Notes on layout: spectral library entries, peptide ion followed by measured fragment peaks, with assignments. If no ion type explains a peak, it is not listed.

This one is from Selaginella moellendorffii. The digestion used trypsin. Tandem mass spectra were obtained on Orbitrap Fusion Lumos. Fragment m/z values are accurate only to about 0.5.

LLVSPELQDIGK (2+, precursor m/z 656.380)
227.26  12% = b2
326.32  7% = b3
413.42  17% = b4
450.44  24% = y8(2+)
493.97  13% = y9(2+)
560.40  9% = y5
647.80  57% = parent-H2O(2+)
784.57  27% = y7-H2O
899.72  89% = y8
900.70  29% = y8 iso1
968.66  7% = y9-H2O
969.57  7% = y9-NH3
986.71  100% = y9
987.68  36% = y9 iso1
1085.82  69% = y10
1086.90  25% = y10 iso1
1108.79  13% = b10
Probability: 0.99